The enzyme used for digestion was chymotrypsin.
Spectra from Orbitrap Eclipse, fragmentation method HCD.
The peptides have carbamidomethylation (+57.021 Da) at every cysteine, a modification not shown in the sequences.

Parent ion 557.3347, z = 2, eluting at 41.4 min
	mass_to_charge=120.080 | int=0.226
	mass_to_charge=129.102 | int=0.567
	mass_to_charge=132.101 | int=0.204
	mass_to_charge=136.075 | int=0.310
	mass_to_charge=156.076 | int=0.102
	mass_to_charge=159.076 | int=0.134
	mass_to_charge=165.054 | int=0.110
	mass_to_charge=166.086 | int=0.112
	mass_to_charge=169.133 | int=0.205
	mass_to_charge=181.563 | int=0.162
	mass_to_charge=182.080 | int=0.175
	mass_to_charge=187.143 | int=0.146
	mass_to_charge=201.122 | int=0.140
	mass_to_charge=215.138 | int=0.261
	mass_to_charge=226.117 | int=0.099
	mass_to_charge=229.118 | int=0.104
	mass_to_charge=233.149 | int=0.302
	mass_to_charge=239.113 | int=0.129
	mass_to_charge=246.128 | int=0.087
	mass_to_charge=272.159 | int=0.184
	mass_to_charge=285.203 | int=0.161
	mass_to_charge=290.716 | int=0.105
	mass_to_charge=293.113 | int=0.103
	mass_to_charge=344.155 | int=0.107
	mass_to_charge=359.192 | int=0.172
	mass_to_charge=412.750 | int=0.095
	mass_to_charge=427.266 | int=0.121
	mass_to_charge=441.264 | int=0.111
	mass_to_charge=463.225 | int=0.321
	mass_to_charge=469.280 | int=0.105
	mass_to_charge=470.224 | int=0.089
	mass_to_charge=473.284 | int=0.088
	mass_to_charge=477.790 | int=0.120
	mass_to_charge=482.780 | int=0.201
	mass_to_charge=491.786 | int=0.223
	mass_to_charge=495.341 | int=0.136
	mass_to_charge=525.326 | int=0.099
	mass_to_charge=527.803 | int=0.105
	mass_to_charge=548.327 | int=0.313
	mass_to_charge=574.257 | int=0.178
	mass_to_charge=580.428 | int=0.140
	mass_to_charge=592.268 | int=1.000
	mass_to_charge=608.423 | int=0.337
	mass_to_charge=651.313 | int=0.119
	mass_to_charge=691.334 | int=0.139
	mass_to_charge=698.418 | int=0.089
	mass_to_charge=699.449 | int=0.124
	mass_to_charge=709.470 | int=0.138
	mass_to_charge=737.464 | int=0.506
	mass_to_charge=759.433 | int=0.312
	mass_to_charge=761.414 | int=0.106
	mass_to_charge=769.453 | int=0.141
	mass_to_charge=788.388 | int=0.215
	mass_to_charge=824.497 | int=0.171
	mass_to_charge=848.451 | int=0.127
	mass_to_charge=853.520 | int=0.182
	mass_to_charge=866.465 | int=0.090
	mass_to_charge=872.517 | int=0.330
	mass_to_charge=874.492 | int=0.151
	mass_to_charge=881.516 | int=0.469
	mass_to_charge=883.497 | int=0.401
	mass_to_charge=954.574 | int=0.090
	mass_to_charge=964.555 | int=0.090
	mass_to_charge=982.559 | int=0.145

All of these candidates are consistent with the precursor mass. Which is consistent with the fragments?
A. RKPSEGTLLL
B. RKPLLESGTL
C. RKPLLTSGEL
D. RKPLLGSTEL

B. Series b and y, matched ions: 5 for A, 12 for B, 9 for C and 8 for D.

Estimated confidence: near certain
What each peak is: 132.101 y1, 233.149 y2, 285.203 b2, 495.341 b4, 608.423 b5, 737.464 b6, 824.497 b7, 412.750 b7++, 881.516 b8, 441.264 b8++, 982.559 b9, 491.786 b9++, 215.138 y2-H2O, 272.159 y3-H2O, 359.192 y4-H2O, 964.555 b9-H2O, 482.780 b9-H2O++, 580.428 a5, 709.470 a6, 853.520 a8, 954.574 a9, 548.327 prec-H2O++